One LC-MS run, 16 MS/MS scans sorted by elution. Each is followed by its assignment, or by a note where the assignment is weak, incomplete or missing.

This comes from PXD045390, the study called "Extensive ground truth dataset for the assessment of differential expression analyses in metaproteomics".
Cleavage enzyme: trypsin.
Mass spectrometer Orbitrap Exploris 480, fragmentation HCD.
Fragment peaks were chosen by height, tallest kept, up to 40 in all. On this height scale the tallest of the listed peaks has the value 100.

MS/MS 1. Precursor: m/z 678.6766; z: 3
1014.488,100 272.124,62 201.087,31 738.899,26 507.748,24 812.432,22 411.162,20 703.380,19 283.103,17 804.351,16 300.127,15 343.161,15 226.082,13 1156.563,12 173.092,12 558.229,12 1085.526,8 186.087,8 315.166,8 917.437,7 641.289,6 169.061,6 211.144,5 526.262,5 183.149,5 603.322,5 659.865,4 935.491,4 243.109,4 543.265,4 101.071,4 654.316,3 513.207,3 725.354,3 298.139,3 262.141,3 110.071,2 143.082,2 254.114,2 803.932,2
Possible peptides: no peptide assigned

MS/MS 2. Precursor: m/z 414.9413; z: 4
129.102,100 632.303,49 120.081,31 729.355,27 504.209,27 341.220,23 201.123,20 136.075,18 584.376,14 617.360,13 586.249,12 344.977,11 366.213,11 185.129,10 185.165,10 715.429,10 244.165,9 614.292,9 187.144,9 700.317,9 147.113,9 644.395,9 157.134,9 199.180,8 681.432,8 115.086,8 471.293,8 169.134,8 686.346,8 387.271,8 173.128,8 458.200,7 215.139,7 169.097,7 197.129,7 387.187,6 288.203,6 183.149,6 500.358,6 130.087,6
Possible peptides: {"IGDTVSIEEC(+57.02)APISK with a calcium ion in place of two protons (+37.947 Da); the site is not settled": 0.30, "something unlisted": 0.70}
Peak annotations: 147.113 y1; 586.249 y10 2+; 387.187 b4; 129.102 y1-H2O; 130.087 y1-NH3

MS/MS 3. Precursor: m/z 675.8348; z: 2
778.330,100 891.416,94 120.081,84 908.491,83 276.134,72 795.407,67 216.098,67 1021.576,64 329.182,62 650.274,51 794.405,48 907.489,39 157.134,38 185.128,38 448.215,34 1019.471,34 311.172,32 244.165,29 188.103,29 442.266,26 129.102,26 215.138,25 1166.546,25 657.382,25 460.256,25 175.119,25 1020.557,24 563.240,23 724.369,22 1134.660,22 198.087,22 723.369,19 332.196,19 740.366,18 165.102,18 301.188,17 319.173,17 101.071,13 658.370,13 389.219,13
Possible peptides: {"ALFQIQSN(+0.98)EGSR": 0.99}
Precursor error: -1.8 ppm
Bond coverage: 9 of 11
Residues the ladder does not order: A1-L2, G10-S11
Peak annotations: 175.119 y1; 319.173 y3; 448.215 y4; 563.240 y5; 650.274 y6; 778.330 y7; 891.416 y8; 1019.471 y9; 1166.546 y10; 185.128 b2; 332.196 b3; 460.256 b4; 157.134 a2; 188.103 internal-QS-CO; 198.087 internal-QS-H2O; 216.098 internal-QS; 276.134 internal-FQ; 311.172 internal-IQS-H2O; 329.182 internal-IQS; 389.219 internal-LFQ; 101.071 imm(Q); 120.081 imm(F)

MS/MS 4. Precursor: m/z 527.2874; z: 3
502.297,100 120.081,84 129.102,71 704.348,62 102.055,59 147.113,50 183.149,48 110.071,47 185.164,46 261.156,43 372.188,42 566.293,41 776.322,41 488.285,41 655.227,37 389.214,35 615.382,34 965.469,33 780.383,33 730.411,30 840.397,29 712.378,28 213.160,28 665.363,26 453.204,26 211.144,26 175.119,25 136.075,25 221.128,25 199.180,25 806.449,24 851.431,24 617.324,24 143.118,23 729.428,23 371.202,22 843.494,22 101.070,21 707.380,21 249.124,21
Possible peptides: {"SN(+0.98)HLLVDANLLQNK": 0.95}
Precursor error: +2.4 ppm
Bond coverage: 10 of 13
Residues the ladder does not order: S1-L4
Peak annotations: 147.113 y1; 261.156 y2; 389.214 y3; 502.297 y4; 615.382 y5; 729.428 y6; 453.204 b4; 566.293 b5; 665.363 b6; 780.383 b7; 851.431 b8; 965.469 b9; 129.102 y1-H2O; 371.202 y3-H2O; 372.188 y3-NH3; 101.070 imm(Q); 110.071 imm(H)

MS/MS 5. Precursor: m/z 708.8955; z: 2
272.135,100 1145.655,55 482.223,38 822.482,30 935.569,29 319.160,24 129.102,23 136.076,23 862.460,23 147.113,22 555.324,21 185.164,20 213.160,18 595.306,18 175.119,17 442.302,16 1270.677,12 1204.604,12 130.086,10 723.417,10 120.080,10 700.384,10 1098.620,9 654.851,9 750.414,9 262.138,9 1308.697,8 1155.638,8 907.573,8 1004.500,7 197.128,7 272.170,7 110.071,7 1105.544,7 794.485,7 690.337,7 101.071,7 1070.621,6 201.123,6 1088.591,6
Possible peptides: {"RN(+0.98)GLIPAVIYGDK": 0.90}
Precursor error: -0.6 ppm
Bond coverage: 8 of 12
Residues the ladder does not order: R1-N2, G3-I5, P6-A7
Peak annotations: 147.113 y1; 262.138 y2; 319.160 y3; 482.223 y4; 595.306 y5; 862.460 y8; 1145.655 y11; 272.135 b2; 555.324 b5; 723.417 b7; 822.482 b8; 935.569 b9; 1098.620 b10; 1155.638 b11; 1270.677 b12; 129.102 y1-H2O; 130.086 y1-NH3; 1070.621 y10-H2O; 794.485 a8; 907.573 a9; 700.384 prec-NH3 2+; 185.164 internal-VI-CO; 213.160 internal-VI; 136.076 imm(Y)

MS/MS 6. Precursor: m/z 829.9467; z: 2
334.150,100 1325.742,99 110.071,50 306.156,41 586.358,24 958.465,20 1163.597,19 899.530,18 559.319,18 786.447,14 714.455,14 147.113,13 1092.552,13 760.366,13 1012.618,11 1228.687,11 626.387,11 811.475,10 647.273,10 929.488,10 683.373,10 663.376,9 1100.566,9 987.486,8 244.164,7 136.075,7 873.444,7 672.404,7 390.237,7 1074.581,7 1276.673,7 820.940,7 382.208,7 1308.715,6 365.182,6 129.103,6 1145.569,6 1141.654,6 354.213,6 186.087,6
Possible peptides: {"VN(-17.03)HPSEILNIGQQVK": 0.70, "something unlisted": 0.30}
Peak annotations: 147.113 y1; 559.319 y5; 672.404 y6; 786.447 y7; 899.530 y8; 1012.618 y9; 1141.654 y10; 1228.687 y11; 1325.742 y12; 663.376 y12 2+; 334.150 b3; 647.273 b6; 760.366 b7; 873.444 b8; 987.486 b9; 1100.566 b10; 129.103 y1-H2O; 1308.715 y12-NH3; 306.156 a3; 820.940 prec-H2O 2+; 186.087 internal-GQ; 110.071 imm(H)

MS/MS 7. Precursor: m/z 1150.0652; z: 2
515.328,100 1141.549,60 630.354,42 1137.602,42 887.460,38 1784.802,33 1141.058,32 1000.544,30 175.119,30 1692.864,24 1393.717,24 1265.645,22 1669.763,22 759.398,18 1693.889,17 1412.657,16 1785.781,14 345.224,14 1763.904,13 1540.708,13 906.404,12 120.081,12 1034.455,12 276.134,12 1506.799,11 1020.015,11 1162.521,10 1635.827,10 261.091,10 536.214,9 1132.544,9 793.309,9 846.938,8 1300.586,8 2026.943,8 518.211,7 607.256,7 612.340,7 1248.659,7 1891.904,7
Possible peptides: {"EMFQAGELQQHLQEN(+0.98)GIAVR": 0.99}
Precursor error: +4.2 ppm
Bond coverage: 15 of 19
Residues the ladder does not order: E1-M2, F3-Q4, G16-I17, A18-V19
Peak annotations: 175.119 y1; 345.224 y3; 515.328 y5; 630.354 y6; 759.398 y7; 887.460 y8; 1000.544 y9; 1137.602 y10; 1265.645 y11; 1393.717 y12; 1506.799 y13; 1635.827 y14; 1692.864 y15; 846.938 y15 2+; 1763.904 y16; 1020.015 y18 2+; 261.091 b2; 536.214 b4; 607.256 b5; 793.309 b7; 906.404 b8; 1034.455 b9; 1162.521 b10; 1412.657 b12; 1540.708 b13; 1669.763 b14; 1784.802 b15; 518.211 b4-H2O; 1141.058 prec-H2O 2+; 1141.549 prec-NH3 2+; 276.134 internal-FQ; 120.081 imm(F)

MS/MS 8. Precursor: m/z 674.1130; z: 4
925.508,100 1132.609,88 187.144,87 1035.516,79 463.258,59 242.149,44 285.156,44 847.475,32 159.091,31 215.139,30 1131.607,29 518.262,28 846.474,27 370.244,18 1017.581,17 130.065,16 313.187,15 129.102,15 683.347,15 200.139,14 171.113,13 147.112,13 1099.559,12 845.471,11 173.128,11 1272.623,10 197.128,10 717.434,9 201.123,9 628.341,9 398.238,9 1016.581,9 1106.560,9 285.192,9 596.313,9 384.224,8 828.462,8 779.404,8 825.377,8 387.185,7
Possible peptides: {"IGNIVTN(+0.98)GPYKPVEWVPGSHVTTVK": 0.75, "something unlisted": 0.25}
Peak annotations: 147.112 y1; 828.462 y8; 925.508 y9; 463.258 y9 2+; 171.113 b2; 285.156 b3; 398.238 b4; 628.341 b12 2+; 129.102 y1-H2O; 370.244 a4; 384.224 internal-GNIV; 159.091 imm(W)

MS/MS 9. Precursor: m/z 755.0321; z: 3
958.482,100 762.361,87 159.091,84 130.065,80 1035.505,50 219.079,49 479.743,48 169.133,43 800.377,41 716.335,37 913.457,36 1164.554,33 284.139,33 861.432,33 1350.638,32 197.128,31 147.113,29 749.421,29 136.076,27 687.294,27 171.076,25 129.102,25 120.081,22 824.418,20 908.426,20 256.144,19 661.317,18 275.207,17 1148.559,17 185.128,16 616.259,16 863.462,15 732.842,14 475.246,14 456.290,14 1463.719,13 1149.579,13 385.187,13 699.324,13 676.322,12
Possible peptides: {"TN(+0.98)GDQVAIIWEGDNPYVDKK": 0.95}
Precursor error: -2.6 ppm
Bond coverage: 10 of 19
Residues the ladder does not order: T1-V6, G12-D13, P15-D18
Peak annotations: 147.113 y1; 275.207 y2; 749.421 y6; 863.462 y7; 1035.505 y9; 1164.554 y10; 1350.638 y11; 1463.719 y12; 824.418 y14 2+; 616.259 b6; 687.294 b7; 800.377 b8; 913.457 b9; 129.102 y1-H2O; 136.076 imm(Y); 159.091 imm(W)

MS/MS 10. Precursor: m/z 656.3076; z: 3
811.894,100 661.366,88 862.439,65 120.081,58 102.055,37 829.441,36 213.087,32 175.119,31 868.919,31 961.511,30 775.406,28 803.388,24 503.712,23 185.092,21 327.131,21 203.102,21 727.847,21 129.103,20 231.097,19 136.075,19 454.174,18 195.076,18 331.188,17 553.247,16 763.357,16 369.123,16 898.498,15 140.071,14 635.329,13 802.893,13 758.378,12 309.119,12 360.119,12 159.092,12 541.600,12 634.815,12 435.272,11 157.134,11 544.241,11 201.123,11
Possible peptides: {"ETNPAADVAVVSNPEFLR + a calcium ion in place of two protons (+37.947 Da) (site open)": 0.90}
Peak annotations: 175.119 y1; 435.272 y3; 661.366 y5; 331.188 y5 2+; 775.406 y6; 862.439 y7; 961.511 y8; 727.847 y13 2+; 763.357 y14 2+; 811.894 y15 2+; 541.600 y15 3+; 868.919 y16 2+; 231.097 b2; 758.378 y6-NH3; 802.893 y15-H2O 2+; 803.388 y15-NH3 2+; 213.087 b2-H2O; 327.131 b3-H2O; 102.055 a1; 203.102 a2; 120.081 imm(F)

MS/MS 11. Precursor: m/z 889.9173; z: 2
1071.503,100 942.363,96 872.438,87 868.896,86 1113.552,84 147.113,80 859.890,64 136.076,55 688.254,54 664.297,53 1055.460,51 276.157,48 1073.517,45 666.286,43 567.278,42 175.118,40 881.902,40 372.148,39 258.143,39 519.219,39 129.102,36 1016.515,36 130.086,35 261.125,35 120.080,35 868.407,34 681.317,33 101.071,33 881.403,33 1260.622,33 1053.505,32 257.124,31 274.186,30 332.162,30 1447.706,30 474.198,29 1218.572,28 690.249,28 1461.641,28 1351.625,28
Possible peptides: unassigned

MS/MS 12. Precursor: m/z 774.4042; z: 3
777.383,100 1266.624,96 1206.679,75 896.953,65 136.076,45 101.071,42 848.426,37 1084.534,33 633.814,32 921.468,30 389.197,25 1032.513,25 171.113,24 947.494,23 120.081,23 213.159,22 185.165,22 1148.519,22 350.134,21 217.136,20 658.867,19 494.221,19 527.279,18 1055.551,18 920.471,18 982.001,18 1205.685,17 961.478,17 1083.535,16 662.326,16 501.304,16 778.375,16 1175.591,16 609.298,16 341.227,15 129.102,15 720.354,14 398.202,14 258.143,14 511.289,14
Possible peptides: {"LGSTGIGN(+0.98)GIAIPHAAIDAMTSPR": 0.80, "something unlisted": 0.20}
Peak annotations: 662.326 y6; 961.478 y9; 1032.513 y10; 1266.624 y12; 633.814 y12 2+; 896.953 y18 2+; 171.113 b2; 258.143 b3; 982.001 b21 2+; 398.202 b5-H2O; 511.289 b6-H2O

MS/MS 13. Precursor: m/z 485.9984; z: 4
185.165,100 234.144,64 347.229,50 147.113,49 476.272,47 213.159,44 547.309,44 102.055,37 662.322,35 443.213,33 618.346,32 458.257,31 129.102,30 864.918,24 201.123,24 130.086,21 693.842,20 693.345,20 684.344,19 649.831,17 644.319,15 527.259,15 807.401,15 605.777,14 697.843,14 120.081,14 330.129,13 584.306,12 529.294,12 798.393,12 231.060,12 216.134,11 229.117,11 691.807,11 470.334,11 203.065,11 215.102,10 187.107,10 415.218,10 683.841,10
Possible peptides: {"IVDDLSSLTVLEAAELSK with a calcium ion in place of two protons (+37.947 Da); the site is not settled": 0.90}
Peak annotations: 147.113 y1; 234.144 y2; 347.229 y3; 476.272 y4; 547.309 y5; 618.346 y6; 649.831 y12 2+; 693.345 y13 2+; 807.401 y15 2+; 864.918 y16 2+; 213.159 b2; 443.213 b4; 129.102 y1-H2O; 130.086 y1-NH3; 216.134 y2-H2O; 458.257 y4-H2O; 529.294 y5-H2O; 684.344 y13-H2O 2+; 798.393 y15-H2O 2+; 185.165 a2; 415.218 a4; 187.107 internal-VD-CO; 201.123 internal-LS; 203.065 internal-DD-CO; 215.102 internal-VD; 229.117 internal-DL; 231.060 internal-DD; 330.129 internal-VDD; 102.055 imm(E); 693.842 y13 2+ isotope

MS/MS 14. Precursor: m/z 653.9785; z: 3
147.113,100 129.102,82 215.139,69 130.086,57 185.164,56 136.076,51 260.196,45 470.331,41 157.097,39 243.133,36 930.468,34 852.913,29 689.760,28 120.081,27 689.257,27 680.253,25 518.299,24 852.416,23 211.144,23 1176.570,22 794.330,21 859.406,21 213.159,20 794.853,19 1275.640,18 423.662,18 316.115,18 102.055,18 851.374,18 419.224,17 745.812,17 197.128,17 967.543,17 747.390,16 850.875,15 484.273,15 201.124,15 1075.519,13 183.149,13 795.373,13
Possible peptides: {"ELLSSYDFPGDDIPIIK + a calcium ion in place of two protons (+37.947 Da) (site open)": 0.40, "something unlisted": 0.60}
Peak annotations: 147.113 y1; 260.196 y2; 470.331 y4; 967.543 y9; 484.273 y9 2+; 859.406 y15 2+; 243.133 b2; 129.102 y1-H2O; 130.086 y1-NH3; 102.055 a1; 215.139 a2; 183.149 internal-IP-CO; 201.124 internal-LS; 211.144 internal-IP; 120.081 imm(F); 136.076 imm(Y)

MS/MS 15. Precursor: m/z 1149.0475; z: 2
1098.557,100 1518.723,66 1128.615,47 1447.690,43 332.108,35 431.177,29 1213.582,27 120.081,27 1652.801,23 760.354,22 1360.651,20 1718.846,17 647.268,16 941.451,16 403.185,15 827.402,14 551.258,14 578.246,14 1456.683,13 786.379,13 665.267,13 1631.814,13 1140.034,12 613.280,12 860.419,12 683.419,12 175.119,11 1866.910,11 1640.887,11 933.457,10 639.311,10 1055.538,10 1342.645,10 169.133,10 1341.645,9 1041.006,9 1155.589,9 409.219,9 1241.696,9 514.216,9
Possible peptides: {"TDDVFSIASFDPSKFTESFR isolated at M+1": 0.99}
Bond coverage: 13 of 19
Residues the ladder does not order: T1-D3, P12-K14, T16-E17, S18-F19
Peak annotations: 175.119 y1; 409.219 y3; 639.311 y5; 786.379 y6; 1098.557 y9; 1213.582 y10; 1360.651 y11; 1447.690 y12; 1518.723 y13; 1631.814 y14; 1718.846 y15; 933.457 y16 2+; 332.108 b3; 431.177 b4; 578.246 b5; 1342.645 y11-H2O; 647.268 b6-H2O; 760.354 b7-H2O; 403.185 a4; 1140.034 prec-NH3 2+; 120.081 imm(F)

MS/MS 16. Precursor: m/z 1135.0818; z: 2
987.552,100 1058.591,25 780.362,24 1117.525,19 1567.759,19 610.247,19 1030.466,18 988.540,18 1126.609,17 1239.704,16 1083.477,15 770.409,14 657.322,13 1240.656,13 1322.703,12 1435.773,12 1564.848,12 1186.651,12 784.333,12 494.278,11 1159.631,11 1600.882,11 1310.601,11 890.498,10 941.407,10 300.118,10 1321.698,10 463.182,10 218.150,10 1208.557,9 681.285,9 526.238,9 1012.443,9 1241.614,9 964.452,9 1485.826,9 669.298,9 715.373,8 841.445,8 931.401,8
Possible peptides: {"YN(-17.03)GTIHDFVLLNAIAETPAAR": 0.35, "something unlisted": 0.65}
Peak annotations: 715.373 y7; 1126.609 y11; 1239.704 y12; 1485.826 y14; 1600.882 y15; 669.298 b6; 784.333 b7; 931.401 b8; 1030.466 b9; 1012.443 b9-H2O